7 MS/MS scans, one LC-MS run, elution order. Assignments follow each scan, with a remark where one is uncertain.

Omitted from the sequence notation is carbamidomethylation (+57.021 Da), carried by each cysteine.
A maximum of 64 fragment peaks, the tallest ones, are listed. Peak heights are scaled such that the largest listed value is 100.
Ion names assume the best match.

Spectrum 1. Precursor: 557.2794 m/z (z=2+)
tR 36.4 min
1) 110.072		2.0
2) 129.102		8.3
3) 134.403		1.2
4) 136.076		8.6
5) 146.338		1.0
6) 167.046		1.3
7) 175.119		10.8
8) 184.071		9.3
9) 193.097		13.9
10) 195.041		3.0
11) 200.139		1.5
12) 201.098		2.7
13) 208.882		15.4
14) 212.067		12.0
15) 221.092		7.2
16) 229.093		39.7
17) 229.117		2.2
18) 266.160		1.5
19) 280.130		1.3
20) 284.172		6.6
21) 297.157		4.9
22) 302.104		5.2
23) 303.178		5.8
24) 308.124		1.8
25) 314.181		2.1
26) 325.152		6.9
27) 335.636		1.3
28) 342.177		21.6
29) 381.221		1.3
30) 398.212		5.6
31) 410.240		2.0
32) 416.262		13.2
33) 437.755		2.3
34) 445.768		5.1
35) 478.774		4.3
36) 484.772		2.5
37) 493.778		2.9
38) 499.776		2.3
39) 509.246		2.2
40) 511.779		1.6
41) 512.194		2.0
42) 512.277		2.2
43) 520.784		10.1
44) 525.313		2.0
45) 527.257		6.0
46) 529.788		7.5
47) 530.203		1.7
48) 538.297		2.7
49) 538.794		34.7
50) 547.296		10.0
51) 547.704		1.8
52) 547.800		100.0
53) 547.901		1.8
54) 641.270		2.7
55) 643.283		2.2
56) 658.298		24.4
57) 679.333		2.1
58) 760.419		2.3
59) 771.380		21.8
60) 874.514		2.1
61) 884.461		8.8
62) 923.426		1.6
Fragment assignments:
m/z 284.17: y2 +HK
m/z 398.21: y3 +N
m/z 527.26: y4 +E
m/z 658.30: y5 +M
m/z 771.38: y6 +L
m/z 884.46: y7 +L
m/z 229.09: b2 +NN
m/z 342.18: b3 +L
m/z 129.10: y1-H2O
m/z 266.16: y2-H2O
m/z 509.25: y4-H2O
m/z 641.27: y5-NH3
m/z 212.07: b2-NH3
m/z 325.15: b3-NH3
m/z 201.10: a2
m/z 314.18: a3
m/z 512.19: int. MENH
m/z 110.07: immonium H
Proposed peptides:
1) NNLLMENHK selected as M+1 - 0.99
From protein: UDP-N-acetylglucosamine 2-epimerase (non-hydrolyzing) (BSQ49_02200, A0A3Q8CLA5)
Stretches of unproven order: H8-K9

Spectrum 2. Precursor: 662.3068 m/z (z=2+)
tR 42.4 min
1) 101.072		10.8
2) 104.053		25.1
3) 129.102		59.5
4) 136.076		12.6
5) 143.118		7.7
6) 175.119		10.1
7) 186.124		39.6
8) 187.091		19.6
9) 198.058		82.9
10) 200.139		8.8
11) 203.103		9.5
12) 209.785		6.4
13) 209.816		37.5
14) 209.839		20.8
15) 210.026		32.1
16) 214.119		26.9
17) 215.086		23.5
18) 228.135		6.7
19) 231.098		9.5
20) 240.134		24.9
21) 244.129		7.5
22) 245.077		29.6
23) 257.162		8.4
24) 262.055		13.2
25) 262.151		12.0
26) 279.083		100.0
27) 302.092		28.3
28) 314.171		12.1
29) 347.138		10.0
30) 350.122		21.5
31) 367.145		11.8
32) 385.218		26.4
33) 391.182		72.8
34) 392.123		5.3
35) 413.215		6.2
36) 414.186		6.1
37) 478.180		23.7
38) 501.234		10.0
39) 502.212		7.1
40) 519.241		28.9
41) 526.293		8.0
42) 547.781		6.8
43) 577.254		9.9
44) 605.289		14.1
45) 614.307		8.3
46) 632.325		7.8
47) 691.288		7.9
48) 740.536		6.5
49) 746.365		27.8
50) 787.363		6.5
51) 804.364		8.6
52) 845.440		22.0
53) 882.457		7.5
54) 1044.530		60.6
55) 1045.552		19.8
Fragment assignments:
m/z 391.18: y3 +KED
m/z 519.24: y4 +Q
m/z 632.33: y5 +I
m/z 746.37: y6 +N
m/z 845.44: y7 +V
m/z 1044.53: y9 +AQ
m/z 279.08: b2 +MM(ox)
m/z 350.12: b3 +A
m/z 478.18: b4 +Q
m/z 577.25: b5 +V
m/z 691.29: b6 +N
m/z 804.36: b7 +I
m/z 245.08: y2-H2O
m/z 501.23: y4-H2O
m/z 502.21: y4-NH3
m/z 614.31: y5-H2O
m/z 215.09: b2-CH4SO
m/z 186.12: int. VN-CO
m/z 200.14: int. QV-CO
m/z 214.12: int. VN
m/z 228.14: int. QV
m/z 257.16: int. QK
m/z 347.14: int. M(ox)AQ
m/z 413.22: int. AQVN
m/z 101.07: immonium Q
m/z 104.05: immonium M
Proposed peptides:
1) MM(ox)AQVNIQKED selected as M+1 - 0.80
2) M(ox)MAQVNIQKED selected as M+1 - 0.20
The doubt is over which residue is modified.

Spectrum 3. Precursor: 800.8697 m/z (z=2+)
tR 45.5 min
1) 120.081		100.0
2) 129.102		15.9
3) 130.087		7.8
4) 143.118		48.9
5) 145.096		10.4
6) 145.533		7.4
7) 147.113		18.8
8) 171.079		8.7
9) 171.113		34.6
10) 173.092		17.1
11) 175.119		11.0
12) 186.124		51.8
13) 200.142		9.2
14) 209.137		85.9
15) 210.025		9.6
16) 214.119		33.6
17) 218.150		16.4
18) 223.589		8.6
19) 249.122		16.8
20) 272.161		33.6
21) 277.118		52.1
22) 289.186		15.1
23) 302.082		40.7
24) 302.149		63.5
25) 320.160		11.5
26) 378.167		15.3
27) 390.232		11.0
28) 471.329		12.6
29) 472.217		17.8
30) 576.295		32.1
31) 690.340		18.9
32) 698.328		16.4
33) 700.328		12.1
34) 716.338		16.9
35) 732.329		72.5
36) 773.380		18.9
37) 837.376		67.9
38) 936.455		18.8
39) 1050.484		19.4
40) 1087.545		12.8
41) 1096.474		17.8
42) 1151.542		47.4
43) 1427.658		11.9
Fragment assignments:
m/z 147.11: y1 +K
m/z 218.15: y2 +A
m/z 289.19: y3 +A
m/z 390.23: y4 +T
m/z 576.30: y6 +GE
m/z 690.34: y7 +N
m/z 837.38: y8 +M(ox)
m/z 936.46: y9 +V
m/z 1050.48: y10 +N
m/z 1151.54: y11 +T
m/z 1427.66: y13 +FE
m/z 173.09: b2 +AT
m/z 320.16: b3 +F
m/z 129.10: y1-H2O
m/z 130.09: y1-NH3
m/z 272.16: y3-NH3
m/z 773.38: y8-CH4SO
m/z 302.15: b3-H2O
m/z 145.10: a2
m/z 186.12: int. NV-CO
m/z 214.12: int. NV
m/z 249.12: int. TF
m/z 277.12: int. FE
m/z 378.17: int. TFE
m/z 120.08: immonium F
Proposed peptides:
1) ATFETNVM(ox)NGETAAK selected as M+1 - 0.99
From protein: Phosphate-binding protein (BSQ49_08580, A0A3Q8CYY4)
Stretches of unproven order: A1-T2, G10-E11

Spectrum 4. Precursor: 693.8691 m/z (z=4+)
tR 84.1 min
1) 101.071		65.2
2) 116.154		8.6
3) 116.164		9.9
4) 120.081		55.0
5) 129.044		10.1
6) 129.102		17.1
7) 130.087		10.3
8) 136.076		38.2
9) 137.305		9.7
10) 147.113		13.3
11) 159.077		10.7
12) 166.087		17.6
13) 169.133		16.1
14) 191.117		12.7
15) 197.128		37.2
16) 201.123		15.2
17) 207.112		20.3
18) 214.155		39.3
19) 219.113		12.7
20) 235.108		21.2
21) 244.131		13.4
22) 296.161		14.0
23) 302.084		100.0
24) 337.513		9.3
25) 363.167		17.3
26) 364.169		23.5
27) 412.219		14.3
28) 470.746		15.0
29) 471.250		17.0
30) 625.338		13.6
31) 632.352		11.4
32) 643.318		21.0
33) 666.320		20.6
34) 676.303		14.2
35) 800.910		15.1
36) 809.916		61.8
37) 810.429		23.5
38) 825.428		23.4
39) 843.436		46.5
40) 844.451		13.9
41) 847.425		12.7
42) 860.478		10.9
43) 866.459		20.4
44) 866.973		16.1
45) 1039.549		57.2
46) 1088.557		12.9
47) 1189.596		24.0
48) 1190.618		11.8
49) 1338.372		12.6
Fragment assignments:
m/z 147.11: y1 +K
m/z 1088.56: y9
m/z 1189.60: y10 +T
m/z 809.92: y15++
m/z 866.46: y16++ +I
m/z 219.11: b2 +FA
m/z 643.32: b6
m/z 843.44: b8 +IS
m/z 470.75: b9++ +P
m/z 1039.55: b10 +V
m/z 129.10: y1-H2O
m/z 130.09: y1-NH3
m/z 800.91: y15-H2O++
m/z 825.43: b8-H2O
m/z 191.12: a2
m/z 101.07: immonium Q
m/z 120.08: immonium F
m/z 471.25: b9++ isotope
Proposed peptides:
1) FALSHSISPVIGTTGLTNDQVDELKK selected as M+2 - 0.90
From protein: 4-hydroxy-tetrahydrodipicolinate reductase (dapB, A0A3Q8CDB7)
Stretches of unproven order: F1-A2, L3-S6, I7-S8, G12-L16, N18-K25

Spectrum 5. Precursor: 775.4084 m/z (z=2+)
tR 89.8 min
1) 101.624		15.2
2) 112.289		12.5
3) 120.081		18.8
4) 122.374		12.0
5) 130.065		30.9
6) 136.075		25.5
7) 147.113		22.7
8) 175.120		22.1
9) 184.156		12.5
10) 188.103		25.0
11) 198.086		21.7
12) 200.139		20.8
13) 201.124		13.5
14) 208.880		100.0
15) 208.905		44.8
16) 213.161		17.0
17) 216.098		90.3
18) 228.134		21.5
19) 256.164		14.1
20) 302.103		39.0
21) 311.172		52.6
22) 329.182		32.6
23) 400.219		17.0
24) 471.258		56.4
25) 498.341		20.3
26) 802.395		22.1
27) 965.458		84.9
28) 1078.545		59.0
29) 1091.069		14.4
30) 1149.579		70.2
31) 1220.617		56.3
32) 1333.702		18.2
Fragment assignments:
m/z 147.11: y1 +K
m/z 802.40: y6
m/z 965.46: y7 +Y
m/z 1078.55: y8 +I
m/z 1149.58: y9 +A
m/z 1220.62: y10 +A
m/z 1333.70: y11 +L
m/z 216.10: b2 +NT
m/z 329.18: b3 +L
m/z 400.22: b4 +A
m/z 471.26: b5 +A
m/z 198.09: b2-H2O
m/z 311.17: b3-H2O
m/z 188.10: a2
m/z 256.16: int. LAA
m/z 136.08: immonium Y
Proposed peptides:
1) NTLAAIYYTEVYK selected as M+1 - 0.90
From protein: Oligopeptidase F (BSQ49_00910, A0A3S6QM91)
Stretches of unproven order: N1-T2, Y8-Y12

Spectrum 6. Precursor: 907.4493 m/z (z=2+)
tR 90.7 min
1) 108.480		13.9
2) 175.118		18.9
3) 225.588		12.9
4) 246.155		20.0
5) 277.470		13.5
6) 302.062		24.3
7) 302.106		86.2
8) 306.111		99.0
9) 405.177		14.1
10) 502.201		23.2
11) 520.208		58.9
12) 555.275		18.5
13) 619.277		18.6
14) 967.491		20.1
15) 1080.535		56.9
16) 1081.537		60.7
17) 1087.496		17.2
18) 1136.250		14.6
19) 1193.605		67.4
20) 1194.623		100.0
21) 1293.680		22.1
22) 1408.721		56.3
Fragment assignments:
m/z 175.12: y1 +R
m/z 246.16: y2 +A
m/z 1080.54: y9
m/z 1193.61: y10 +L
m/z 306.11: b3 +TGM(ox)
m/z 405.18: b4 +V
m/z 520.21: b5 +D
m/z 619.28: b6 +V
m/z 502.20: b5-H2O
m/z 555.28: b6-CH4SO
m/z 1081.54: y9 isotope
Proposed peptides:
1) TGM(ox)VDVLNSDYIELAR selected as M+2 - 0.90
Stretches of unproven order: T1-M3, N8-L14

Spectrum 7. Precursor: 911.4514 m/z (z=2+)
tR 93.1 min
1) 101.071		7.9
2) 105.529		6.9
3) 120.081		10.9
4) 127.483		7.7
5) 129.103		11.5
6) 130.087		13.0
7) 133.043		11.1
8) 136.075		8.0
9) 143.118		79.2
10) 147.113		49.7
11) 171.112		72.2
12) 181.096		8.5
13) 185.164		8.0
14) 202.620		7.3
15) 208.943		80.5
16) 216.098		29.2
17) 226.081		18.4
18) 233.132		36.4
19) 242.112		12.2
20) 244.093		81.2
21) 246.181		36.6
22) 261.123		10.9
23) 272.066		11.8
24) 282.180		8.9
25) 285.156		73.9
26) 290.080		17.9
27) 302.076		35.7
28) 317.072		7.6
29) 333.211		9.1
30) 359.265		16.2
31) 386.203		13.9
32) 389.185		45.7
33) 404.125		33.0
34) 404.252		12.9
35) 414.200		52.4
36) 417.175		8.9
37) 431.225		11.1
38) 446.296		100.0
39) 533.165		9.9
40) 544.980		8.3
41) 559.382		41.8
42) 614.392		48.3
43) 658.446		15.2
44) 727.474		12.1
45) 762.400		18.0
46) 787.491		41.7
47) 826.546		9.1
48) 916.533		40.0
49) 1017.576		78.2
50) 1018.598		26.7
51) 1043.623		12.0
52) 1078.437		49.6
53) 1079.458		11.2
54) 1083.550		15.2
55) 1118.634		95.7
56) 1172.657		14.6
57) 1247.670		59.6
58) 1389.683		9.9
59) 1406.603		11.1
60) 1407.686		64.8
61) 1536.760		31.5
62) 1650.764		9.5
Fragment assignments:
m/z 147.11: y1 +K
m/z 246.18: y2 +V
m/z 359.27: y3 +L
m/z 446.30: y4 +S
m/z 559.38: y5 +I
m/z 658.45: y6 +V
m/z 787.49: y7 +E
m/z 916.53: y8 +E
m/z 1017.58: y9 +T
m/z 1118.63: y10 +T
m/z 1247.67: y11 +E
m/z 1407.69: y12 +C
m/z 1536.76: y13 +E
m/z 1650.76: y14 +N
m/z 171.11: b2 +AV
m/z 285.16: b3 +N
m/z 414.20: b4 +E
m/z 129.10: y1-H2O
m/z 130.09: y1-NH3
m/z 1389.68: y12-H2O
m/z 143.12: a2
m/z 386.20: a4
m/z 216.10: int. NE-CO
m/z 226.08: int. NE-H2O
m/z 244.09: int. NE
m/z 290.08: int. EC
m/z 404.13: int. NEC
m/z 533.17: int. NECE
m/z 133.04: immonium C(cam)
Proposed peptides:
1) AVNECETTEEVISLVK selected as M+1 - 0.99
From protein: Phosphoenolpyruvate-protein phosphotransferase (BSQ49_08745, A0A3Q8CYZ1)
Stretches of unproven order: A1-V2

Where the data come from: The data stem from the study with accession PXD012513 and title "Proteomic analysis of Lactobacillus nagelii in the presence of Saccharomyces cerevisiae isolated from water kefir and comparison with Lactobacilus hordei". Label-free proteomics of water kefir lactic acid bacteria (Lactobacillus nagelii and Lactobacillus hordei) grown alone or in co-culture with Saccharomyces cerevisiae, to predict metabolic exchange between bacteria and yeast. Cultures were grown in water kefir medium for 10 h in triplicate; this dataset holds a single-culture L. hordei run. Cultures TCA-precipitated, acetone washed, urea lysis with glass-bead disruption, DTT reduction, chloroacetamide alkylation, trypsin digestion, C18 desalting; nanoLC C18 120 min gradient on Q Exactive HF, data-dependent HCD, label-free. Conditions of this sample: organism: Liquorilactobacillus hordei; strain: TMW 1.1822; material: whole culture cells; treatment: none (single culture); time: 10 hour; medium: water kefir medium. The peptides result from digestion with trypsin. Instrument: Q Exactive HF (fragmentation by HCD).